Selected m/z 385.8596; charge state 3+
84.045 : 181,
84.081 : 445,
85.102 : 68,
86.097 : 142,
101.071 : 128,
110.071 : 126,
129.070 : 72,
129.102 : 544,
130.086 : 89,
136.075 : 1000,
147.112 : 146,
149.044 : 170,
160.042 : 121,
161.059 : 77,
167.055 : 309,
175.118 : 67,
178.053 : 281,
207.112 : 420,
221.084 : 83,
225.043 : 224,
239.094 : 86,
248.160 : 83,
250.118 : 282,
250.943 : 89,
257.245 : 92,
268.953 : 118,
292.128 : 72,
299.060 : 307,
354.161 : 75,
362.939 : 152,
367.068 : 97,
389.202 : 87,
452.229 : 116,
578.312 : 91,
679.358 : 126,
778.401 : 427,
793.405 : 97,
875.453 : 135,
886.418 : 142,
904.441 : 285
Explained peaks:
147.112	y1 +K
248.160	y2 +T
578.312	y5 +SDK
679.358	y6 +T
793.405	y7 +N
129.102	y1-H2O
130.086	y1-NH3
904.441	y8-NH3
452.229	y8-H2O^2
207.112	a2
84.045	Q-NH3 immonium
84.081	K-NH3 immonium
101.071	Q immonium
136.075	Y immonium
Proposed peptides:
1) AYQNTSDKTK (prob. 99%)
Modifications: none
Formula: C48H78N14O19
Error: +0.2 ppm
Share of listed intensity explained: 49%
Backbone bonds with an ion: 5 of 9
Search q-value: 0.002
Observed mass: 1154.557 Da

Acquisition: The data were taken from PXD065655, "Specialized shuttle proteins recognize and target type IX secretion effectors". Species of origin: Flavobacterium johnsoniae. Sample details: strain: CJ1827 (streptomycin-resistant derivative of ATCC 17061); material: cell lysate; medium: Casitone Yeast Extract (CYE); extract: anti-GFP co-immunoprecipitation after DSSO cross-linking. For digestion, trypsin was used. Instrument used: Q Exactive Plus. Processing: isotope clusters collapsed and converted to charge 1; other peaks left as measured.